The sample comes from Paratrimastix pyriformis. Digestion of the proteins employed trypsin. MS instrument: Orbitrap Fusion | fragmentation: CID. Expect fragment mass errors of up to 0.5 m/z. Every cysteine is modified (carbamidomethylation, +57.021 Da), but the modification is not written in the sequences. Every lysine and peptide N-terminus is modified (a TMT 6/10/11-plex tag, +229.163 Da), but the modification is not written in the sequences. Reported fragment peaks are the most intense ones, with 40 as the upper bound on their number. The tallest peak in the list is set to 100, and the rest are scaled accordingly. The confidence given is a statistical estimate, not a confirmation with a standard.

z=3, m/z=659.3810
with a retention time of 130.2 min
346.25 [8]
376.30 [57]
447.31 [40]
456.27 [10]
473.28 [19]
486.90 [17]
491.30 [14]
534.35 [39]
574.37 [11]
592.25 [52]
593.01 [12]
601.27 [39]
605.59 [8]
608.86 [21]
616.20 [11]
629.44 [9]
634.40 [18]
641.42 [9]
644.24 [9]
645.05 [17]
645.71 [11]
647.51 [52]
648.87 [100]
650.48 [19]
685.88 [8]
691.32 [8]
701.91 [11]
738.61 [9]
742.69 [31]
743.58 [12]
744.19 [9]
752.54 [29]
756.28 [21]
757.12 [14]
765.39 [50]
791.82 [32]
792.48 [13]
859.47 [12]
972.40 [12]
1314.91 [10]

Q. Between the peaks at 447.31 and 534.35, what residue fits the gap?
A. The residue matching the gap of 87.04 is serine (S), residue mass 87.03.

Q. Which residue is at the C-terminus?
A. K = lysine.

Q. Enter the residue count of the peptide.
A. 13 residues long.

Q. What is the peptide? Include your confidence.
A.
* IQDCLIQTLQSAK: 0.99

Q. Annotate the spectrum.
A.
376.30 y(1)
447.31 y(2)
486.90 b(6)(2+)
534.35 y(3)
592.25 b(8)-H2O(2+)
601.27 b(8)(2+)
616.20 y(9)(2+)
648.87 b(9)-H2O(2+)
765.39 b(11)(2+)
791.82 b(12)-H2O(2+)
859.47 b(5)
972.40 b(6)

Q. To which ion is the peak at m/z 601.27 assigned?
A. m/z 601.27 is due to b(8)(2+), that is, the first 8 residues (IQDCLIQT), charge 2+.

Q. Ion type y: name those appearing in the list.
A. y1, y2, y3 and y9.

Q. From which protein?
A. Cullin-associated NEDD8-dissociated protein 1 (PAPYR_1660, A0ABQ8UUC3), residues 173 to 185.